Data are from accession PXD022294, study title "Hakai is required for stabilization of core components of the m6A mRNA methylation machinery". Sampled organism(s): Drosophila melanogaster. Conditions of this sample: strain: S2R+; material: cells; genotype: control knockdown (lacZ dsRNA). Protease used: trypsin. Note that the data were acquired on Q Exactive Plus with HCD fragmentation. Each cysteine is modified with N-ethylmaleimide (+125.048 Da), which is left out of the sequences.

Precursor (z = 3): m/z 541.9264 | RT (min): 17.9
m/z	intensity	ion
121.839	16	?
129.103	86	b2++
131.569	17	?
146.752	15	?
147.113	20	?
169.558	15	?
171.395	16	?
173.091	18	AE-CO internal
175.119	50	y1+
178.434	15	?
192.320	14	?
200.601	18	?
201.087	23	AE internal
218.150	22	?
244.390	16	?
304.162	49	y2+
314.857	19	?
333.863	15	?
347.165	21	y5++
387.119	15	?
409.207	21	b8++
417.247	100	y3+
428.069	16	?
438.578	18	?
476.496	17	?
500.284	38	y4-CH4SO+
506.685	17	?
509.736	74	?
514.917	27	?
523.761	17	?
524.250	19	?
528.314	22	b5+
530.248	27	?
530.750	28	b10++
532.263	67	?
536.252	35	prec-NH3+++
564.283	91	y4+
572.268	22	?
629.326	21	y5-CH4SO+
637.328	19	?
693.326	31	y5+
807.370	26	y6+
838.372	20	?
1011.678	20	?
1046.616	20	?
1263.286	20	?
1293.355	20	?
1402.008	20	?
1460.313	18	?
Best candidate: KKAEASSDNEM[Oxidation]LER
Posterior probability: 99%
Modified residues: oxidation on M11
Formula: C64H110N20O27S
Theoretical neutral mass: 1622.7570 Da
Organism: Drosophila melanogaster
Neutral mass: 1622.757 Da
Order not shown by the fragments: A3-A5, S6-D8